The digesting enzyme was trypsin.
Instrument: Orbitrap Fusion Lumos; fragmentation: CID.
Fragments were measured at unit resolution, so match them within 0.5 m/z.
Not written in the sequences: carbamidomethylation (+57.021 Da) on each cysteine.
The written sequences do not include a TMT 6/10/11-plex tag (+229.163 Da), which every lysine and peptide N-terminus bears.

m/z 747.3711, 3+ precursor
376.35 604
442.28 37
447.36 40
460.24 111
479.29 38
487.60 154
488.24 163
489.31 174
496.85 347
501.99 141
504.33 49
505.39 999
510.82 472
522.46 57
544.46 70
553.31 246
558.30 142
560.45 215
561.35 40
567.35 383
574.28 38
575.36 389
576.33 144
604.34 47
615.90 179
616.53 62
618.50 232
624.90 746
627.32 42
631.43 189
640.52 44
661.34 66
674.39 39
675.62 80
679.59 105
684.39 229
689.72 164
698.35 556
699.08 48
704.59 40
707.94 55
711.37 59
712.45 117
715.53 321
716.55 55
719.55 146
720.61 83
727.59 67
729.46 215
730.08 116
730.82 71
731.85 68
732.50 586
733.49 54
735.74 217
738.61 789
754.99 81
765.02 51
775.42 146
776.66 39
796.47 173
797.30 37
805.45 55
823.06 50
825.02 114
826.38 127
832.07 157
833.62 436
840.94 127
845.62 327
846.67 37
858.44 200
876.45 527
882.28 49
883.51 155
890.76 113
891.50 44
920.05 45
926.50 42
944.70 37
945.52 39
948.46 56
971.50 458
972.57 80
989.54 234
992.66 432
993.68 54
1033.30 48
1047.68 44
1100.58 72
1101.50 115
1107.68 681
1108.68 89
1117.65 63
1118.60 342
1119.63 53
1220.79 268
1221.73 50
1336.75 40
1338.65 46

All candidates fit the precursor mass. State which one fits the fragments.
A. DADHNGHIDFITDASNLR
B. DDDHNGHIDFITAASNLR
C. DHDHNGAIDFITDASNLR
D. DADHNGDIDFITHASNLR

B, namely DDDHNGHIDFITAASNLR. Matched b and y ion counts: 13 for A, 31 for B, 12 for C and 8 for D.

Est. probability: 99%
Ion assignments: 460.24 b2, 489.31 y4, 496.85 y9²⁺, 510.82 b7²⁺, 560.45 y5, 561.35 y5 iso1, 567.35 b8²⁺, 575.36 b3, 576.33 b3 iso1, 615.90 b9-H2O²⁺, 624.90 b9²⁺, 631.43 y6, 679.59 y12²⁺, 684.39 a4, 698.35 b10²⁺, 707.94 y13²⁺, 712.45 b4, 732.50 y7, 733.49 y7 iso1, 754.99 b11²⁺, 765.02 y14²⁺, 796.47 b12-H2O²⁺, 805.45 b12²⁺, 826.38 b5, 832.07 b13-H2O²⁺, 833.62 y15²⁺, 840.94 b13²⁺, 845.62 y8, 846.67 y8 iso1, 876.45 b14²⁺, 883.51 b6, 920.05 b15²⁺, 948.46 y17²⁺, 992.66 y9, 993.68 y9 iso1, 1107.68 y10, 1108.68 y10 iso1, 1220.79 y11, 1221.73 y11 iso1